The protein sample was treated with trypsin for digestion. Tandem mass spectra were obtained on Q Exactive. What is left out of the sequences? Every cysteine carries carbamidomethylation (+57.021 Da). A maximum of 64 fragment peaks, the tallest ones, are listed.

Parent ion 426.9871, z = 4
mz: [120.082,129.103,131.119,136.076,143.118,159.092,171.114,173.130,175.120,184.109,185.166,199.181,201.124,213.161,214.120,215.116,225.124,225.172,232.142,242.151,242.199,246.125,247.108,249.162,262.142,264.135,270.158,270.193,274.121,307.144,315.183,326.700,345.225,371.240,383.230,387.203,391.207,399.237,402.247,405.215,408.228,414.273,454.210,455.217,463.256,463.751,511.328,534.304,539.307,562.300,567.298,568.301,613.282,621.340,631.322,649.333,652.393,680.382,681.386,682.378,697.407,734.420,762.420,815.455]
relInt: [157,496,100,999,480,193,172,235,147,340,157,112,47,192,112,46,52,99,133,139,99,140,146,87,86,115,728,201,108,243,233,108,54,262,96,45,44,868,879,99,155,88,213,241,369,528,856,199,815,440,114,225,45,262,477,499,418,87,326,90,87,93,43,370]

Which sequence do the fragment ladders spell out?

The precursor's neutral mass is 1703.919 Da, given m/z 426.9871 and charge 4+.

Stepping through the y ions from the C-terminus, beginning from water plus a proton (19.018):
y1 175.120: +156.102 = R
y2 232.142: +57.022 = G
y3 345.225: +113.083 = L/I
y4 402.247: +57.022 = G
y5 539.307: +137.060 = H
y6 652.393: +113.086 = L/I
y7 815.455: +163.062 = Y
MH+ minus the last y ion: 889.47 = an unresolved gap

Stepping through the b ions from the N-terminus, beginning from a proton (1.007):
b2 270.193: +269.186 = possibly L/I + R
b3 399.237: +129.044 = E
b4 562.300: +163.063 = Y
b5 649.333: +87.033 = S
b6 762.420: +113.087 = L/I

Joining the ladders at b 762.420 and y 815.455: 128.06 = Q

That gives [269.186 Da]EYSLQYLHGLGR; these steps do not settle the rest. Read L as L or I.

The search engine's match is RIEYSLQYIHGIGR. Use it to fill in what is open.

269.186: RI, 269.185 by calculation
Total: 1703.911 Da calculated, 1703.919 Da from the precursor.

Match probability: 99%
Assigned peaks: 136.08 Imm-Y, 402.25 y4, 399.24 b3, 539.31 y5, 270.16 y5++, 463.75 y8-NH3++, 649.33 b5, 143.12 int. GI-CO, 631.32 b5-H2O, 562.30 b4, 652.39 y6, 815.46 y7, 621.34 a5, 371.24 a3, 173.13 int. SL-CO, 270.19 b2, 534.30 a4, 171.11 int. GI, 408.23 y7++, 175.12 y1, 242.15 int. LQ, 232.14 y2, 326.70 y6++, 242.20 a2, 405.22 int. LQY, 734.42 a6, 345.23 y3, 201.12 int. SL, 215.12 y2-NH3, 762.42 b6